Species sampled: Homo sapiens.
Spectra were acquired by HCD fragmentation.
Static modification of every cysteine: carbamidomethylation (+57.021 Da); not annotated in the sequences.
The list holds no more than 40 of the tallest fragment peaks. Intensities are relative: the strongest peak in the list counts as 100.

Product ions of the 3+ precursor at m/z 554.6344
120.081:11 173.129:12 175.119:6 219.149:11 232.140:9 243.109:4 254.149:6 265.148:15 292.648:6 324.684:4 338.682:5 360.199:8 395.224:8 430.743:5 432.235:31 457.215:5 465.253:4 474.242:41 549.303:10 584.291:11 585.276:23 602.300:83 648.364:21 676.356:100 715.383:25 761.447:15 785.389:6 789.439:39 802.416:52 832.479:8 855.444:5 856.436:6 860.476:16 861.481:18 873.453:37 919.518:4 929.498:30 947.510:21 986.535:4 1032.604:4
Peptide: RQFPFLASIQNQGR [0.99]
Modifications: none | Formula: C74H116N24O20 | Explained intensity: 88% | Source protein: Azurocidin (AZU1, P20160) | Protein positions: 36-49 | Protein's organism: Homo sapiens | Neutral mass: 1660.881 Da | Residues the ladder does not order: R1-F3
Peak labels:
| m/z | ion |
|---|---|
| 120.081 | imm F |
| 175.119 | y1 |
| 232.140 | y2 |
| 243.109 | QN internal |
| 265.148 | b4++ |
| 338.682 | b5++ |
| 360.199 | y3 |
| 395.224 | b6++ |
| 430.743 | b7++ |
| 432.235 | b3 |
| 457.215 | y4-NH3 |
| 465.253 | b8-H2O++ |
| 474.242 | y4 |
| 585.276 | y5-NH3 |
| 602.300 | y5 |
| 648.364 | a5 |
| 676.356 | b5 |
| 715.383 | y6 |
| 761.447 | a6 |
| 785.389 | y7-NH3 |
| 789.439 | b6 |
| 802.416 | y7 |
| 832.479 | a7 |
| 855.444 | y8-H2O |
| 860.476 | b7 |
| 873.453 | y8 |
| 919.518 | a8 |
| 929.498 | b8-H2O |
| 947.510 | b8 |
| 986.535 | y9 |